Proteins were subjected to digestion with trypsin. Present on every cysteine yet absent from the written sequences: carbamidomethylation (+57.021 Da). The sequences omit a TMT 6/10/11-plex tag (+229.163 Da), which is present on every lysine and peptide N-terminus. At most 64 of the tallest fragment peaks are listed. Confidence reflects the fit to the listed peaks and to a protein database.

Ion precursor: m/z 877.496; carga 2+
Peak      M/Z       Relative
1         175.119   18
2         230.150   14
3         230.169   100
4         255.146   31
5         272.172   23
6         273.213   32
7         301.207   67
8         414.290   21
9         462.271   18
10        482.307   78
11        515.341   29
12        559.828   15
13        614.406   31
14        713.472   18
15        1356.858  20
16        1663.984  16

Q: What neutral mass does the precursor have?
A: 1752.977 Da, i.e. (m/z − 1.00728) × 2.

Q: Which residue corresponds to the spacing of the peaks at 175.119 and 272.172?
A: The spacing comes out at 97.053. That corresponds to proline (P), residue mass 97.053.

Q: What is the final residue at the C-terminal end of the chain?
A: Arginine (R).

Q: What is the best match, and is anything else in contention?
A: ALTVVCAAGAEPLPR (very high, 99%)

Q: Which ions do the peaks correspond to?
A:
y(1)+	175.119
intact tag	230.169
y(2)-NH3+	255.146
y(2)+	272.172
a(1)+	273.213
b(1)+	301.207
b(2)+	414.290
y(4)+	482.307
b(3)+	515.341
b(4)+	614.406
b(5)+	713.472

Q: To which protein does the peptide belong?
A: Wee1-like protein kinase (WEE1, P30291), residues 504 to 518.

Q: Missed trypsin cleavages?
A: Missed sites: 0.